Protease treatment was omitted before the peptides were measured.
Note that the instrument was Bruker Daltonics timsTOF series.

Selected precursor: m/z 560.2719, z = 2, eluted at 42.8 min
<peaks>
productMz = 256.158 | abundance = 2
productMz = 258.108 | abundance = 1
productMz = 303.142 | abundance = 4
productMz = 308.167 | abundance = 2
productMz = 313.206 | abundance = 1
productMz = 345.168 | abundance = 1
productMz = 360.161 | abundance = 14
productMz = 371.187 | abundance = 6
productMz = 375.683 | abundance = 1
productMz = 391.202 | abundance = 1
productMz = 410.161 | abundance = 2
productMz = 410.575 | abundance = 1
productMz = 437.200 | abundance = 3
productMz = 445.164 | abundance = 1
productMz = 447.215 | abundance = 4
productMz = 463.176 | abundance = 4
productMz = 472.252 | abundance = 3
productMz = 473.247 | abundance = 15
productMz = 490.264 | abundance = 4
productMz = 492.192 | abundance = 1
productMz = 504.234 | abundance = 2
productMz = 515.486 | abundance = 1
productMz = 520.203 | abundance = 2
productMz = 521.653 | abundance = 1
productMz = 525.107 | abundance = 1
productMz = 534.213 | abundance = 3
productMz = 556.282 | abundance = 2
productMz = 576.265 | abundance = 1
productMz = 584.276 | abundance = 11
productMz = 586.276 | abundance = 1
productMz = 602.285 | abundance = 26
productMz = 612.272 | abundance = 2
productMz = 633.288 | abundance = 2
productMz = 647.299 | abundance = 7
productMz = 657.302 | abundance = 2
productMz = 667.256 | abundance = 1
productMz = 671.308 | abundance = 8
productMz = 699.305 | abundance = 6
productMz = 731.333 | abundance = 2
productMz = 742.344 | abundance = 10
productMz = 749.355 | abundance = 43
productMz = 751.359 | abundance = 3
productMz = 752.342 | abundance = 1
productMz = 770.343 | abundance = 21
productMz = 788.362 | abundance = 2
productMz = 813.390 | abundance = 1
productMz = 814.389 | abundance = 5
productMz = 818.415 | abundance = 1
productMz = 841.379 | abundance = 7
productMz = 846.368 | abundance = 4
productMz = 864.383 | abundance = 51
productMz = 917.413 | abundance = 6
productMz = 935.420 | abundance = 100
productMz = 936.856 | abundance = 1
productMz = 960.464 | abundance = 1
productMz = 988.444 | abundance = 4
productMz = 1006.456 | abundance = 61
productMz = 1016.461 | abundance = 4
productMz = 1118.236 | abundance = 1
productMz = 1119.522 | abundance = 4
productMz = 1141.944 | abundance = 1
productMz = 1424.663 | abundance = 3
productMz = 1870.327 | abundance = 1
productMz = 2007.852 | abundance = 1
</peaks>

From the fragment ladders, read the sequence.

The precursor is at m/z 560.2719, its charge is 2+, and its neutral mass is 1118.529 Da.

Starting from water plus a proton (19.018), the y series reads from the C-terminus:
y2 303.142: +284.124 = a gap, perhaps F + H
y3 360.161: +57.019 = G
y4 473.247: +113.086 = L/I
y5 602.285: +129.038 = E
y6 749.355: +147.070 = F
y7 864.383: +115.028 = D
y8 935.420: +71.037 = A
y9 1006.456: +71.036 = A
What remains between the final y ion and the whole peptide (MH+)? 113.08 = L/I

From a start of one proton (1.007), the b ions read from the N-terminal end:
b? 371.187: +370.180 = an unassigned stretch
b? 647.299: +276.112 = a gap, perhaps E + F

Result: LAADFELG<gap 284.124>, incomplete where a mass is shown. I and L are not distinguished.

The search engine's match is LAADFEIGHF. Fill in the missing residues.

284.124: HF, 284.127 by calculation
Calculated mass 1118.540 Da; observed 1118.529 Da.

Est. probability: 0.99
Peak annotations:
- 303.142: y2
- 360.161: y3
- 473.247: y4
- 602.285: y5
- 749.355: y6
- 864.383: y7
- 935.420: y8
- 1006.456: y9
- 371.187: b4
- 647.299: b6
- 584.276: y5-H2O
- 731.333: y6-H2O
- 846.368: y7-H2O
- 917.413: y8-H2O
- 988.444: y9-H2O
- 1119.522: parent
- 258.108: internal AAD
- 308.167: internal IGH
- 447.215: internal FEIG
- 463.176: internal ADFE